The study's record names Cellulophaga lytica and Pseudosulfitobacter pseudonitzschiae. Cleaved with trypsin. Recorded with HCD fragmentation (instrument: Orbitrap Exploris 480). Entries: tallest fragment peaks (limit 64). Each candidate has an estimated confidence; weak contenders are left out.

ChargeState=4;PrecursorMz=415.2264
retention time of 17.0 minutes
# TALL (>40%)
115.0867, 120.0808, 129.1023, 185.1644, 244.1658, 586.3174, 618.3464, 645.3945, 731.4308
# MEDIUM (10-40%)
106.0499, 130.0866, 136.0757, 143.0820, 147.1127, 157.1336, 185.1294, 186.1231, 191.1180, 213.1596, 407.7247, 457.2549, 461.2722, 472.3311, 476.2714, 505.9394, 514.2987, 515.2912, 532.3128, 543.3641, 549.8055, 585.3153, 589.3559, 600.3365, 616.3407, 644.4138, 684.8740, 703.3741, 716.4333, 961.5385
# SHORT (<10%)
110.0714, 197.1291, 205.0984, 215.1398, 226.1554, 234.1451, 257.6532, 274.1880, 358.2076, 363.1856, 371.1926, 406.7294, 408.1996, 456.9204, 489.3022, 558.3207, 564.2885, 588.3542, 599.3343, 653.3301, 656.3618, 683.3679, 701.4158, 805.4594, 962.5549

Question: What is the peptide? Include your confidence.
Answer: AAFGNVHGVYKPGNVK (confident)

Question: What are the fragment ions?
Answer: {"immonium H": 110.0714, "a2": 115.0867, "immonium F": 120.0808, "y1-H2O": 129.1023, "y1-NH3": 130.0866, "immonium Y": 136.0757, "b2": 143.0820, "y1": 147.1127, "y5²⁺": 257.6532, "internal-GNVH": 408.1996, "y13³⁺": 456.9204, "y13³⁺ 13C": 457.2549, "y14³⁺": 505.9394, "y5": 514.2987, "y10²⁺": 549.8055, "b11-NH3²⁺": 564.2885, "y11²⁺": 599.3343, "y12²⁺": 656.3618, "y13²⁺": 684.8740, "y7": 805.4594, "y9": 961.5385}

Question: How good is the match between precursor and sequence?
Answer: With a calculated m/z of 415.2257, the error comes to +1.7 ppm.

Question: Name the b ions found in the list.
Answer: b2.

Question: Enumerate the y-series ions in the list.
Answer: y1, y5, y7, y9, y10, y11, y12, y13 and y14.

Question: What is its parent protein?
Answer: Fructose-bisphosphate aldolase (Celly_0650, F0RB83, Cellulophaga lytica), residues 217 to 232.